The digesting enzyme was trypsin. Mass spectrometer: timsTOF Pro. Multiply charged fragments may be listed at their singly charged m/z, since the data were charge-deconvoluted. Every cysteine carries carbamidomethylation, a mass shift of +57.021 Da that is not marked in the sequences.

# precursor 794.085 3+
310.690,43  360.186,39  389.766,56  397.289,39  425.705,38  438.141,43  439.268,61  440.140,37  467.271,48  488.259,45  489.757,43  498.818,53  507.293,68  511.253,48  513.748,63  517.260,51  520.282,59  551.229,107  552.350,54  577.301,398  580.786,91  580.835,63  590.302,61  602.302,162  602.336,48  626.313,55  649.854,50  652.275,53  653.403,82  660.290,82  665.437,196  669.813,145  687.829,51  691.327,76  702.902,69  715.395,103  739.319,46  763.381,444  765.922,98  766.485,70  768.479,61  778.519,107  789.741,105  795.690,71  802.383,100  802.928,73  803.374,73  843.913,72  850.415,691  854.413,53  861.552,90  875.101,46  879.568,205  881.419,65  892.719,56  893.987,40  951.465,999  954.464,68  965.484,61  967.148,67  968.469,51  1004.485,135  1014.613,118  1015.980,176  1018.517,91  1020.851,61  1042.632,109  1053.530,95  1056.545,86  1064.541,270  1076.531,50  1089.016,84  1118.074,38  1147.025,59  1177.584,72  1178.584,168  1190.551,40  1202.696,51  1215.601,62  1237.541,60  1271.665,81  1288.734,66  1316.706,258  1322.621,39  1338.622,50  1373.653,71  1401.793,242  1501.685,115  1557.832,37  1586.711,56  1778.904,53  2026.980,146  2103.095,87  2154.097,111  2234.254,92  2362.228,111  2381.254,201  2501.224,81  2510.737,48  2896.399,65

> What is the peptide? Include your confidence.
LLKPGGVLTYCNLTSWGELMK, probability 0.99

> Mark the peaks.
m/z 389.77: b8^2
m/z 520.28: y4
m/z 551.23: internal-YCNL
m/z 577.30: y5
m/z 580.79: y10-18^2
m/z 649.85: b12-18^2
m/z 665.44: b7
m/z 669.81: y11^2
m/z 715.40: b13^2
m/z 763.38: y6
m/z 765.92: b14^2
m/z 778.52: b8
m/z 850.42: y7
m/z 861.55: b9-18
m/z 879.57: b9
m/z 951.47: y8
m/z 1004.49: y18-18^2
m/z 1042.63: b10
m/z 1064.54: y9
m/z 1178.58: y10
m/z 1316.71: b12
m/z 1338.62: y11
m/z 1501.69: y12
m/z 2103.10: b19
m/z 2154.10: y19

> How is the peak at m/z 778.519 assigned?
Identity of m/z 778.519: b8 - the first 8 residues (LLKPGGVL), charge 1+.

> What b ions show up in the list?
b7, b8, b9, b10, b12, b13, b14 and b19.